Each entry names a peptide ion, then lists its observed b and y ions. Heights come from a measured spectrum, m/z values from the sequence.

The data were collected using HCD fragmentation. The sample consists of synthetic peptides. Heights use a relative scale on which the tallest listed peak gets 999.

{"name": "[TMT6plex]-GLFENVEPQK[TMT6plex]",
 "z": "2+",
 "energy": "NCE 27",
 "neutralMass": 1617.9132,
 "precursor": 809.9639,
 "peakList": {"287.192": [70, "b1"], "376.276": [210, "y1"], "400.276": [190, "b2"], "504.334": [30, "y2"], "547.344": [140, "b3"], "601.387": [999, "y3"], "676.387": [190, "b4"], "730.430": [240, "y4"], "790.430": [190, "b5"], "829.498": [90, "y5"], "889.498": [210, "b6"], "943.541": [160, "y6"], "1018.541": [619, "b7"], "1072.584": [90, "y7"], "1115.593": [10, "b8"], "1219.652": [90, "y8"], "1243.652": [60, "b9"], "1332.736": [20, "y9"]}}

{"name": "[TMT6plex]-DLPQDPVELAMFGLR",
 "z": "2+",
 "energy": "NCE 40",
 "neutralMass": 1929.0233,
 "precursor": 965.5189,
 "peakList": {"175.119": [180, "y1"], "288.203": [20, "y2"], "345.197": [999, "b1"], "458.281": [260, "b2"], "492.293": [50, "y4"], "555.334": [40, "b3"], "623.333": [30, "y5"], "683.393": [70, "b4"], "694.370": [50, "y6"], "798.419": [310, "b5"], "807.455": [130, "y7"], "936.497": [40, "y8"], "994.541": [20, "b7"], "1035.566": [20, "y9"], "1132.618": [739, "y10"], "1236.667": [10, "b9"], "1247.645": [30, "y11"], "1472.757": [80, "y13"], "1585.813": [40, "b12"]}}

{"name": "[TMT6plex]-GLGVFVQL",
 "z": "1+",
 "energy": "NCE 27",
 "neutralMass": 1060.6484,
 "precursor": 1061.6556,
 "peakList": {"260.160": [30, "y2"], "287.192": [60, "b1"], "359.229": [10, "y3"], "400.276": [190, "b2"], "457.297": [160, "b3"], "506.297": [10, "y4"], "556.366": [629, "b4"], "703.434": [759, "b5"], "775.471": [20, "y7"], "802.502": [999, "b6"], "930.561": [629, "b7"]}}